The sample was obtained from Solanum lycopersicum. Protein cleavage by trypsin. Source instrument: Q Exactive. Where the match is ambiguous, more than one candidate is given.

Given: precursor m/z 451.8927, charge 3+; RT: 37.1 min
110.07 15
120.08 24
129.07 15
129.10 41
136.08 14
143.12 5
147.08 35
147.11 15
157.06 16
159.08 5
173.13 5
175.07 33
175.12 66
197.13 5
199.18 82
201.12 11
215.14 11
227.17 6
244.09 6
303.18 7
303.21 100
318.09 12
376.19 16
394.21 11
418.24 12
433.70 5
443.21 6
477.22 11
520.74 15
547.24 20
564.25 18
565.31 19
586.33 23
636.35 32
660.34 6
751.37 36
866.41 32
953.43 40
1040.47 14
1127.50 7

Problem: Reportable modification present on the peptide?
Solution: No, nothing to report.

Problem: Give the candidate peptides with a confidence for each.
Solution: IISSSDDAFDKR
Certainty: 0.99

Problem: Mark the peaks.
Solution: imm(F) at 120.08, SS-CO internal at 147.08, SS-H2O internal at 157.06, IS-CO internal at 173.13, SS internal at 175.07, y(1) at 175.12, a(2) at 199.18, IS internal at 201.12, b(2) at 227.17, y(2) at 303.21, SDD internal at 318.09, y(6)++ at 376.19, y(3) at 418.24, y(7)++ at 433.70, y(8)++ at 477.22, y(9)++ at 520.74, y(10)++ at 564.25, y(4) at 565.31, y(5) at 636.35, y(6) at 751.37, y(7) at 866.41, y(8) at 953.43, y(9) at 1040.47, y(10) at 1127.50

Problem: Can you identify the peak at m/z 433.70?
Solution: At m/z 433.70: y(7)++, corresponding to the last 7 residues (DDAFDKR), charge 2+.

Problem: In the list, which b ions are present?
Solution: b2.

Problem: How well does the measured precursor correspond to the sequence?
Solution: m/z (calc) = 451.8930; error = -0.7 ppm.

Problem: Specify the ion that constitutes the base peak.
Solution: What appears at m/z 303.21 is y(2), namely the last 2 residues (KR), charge 1+.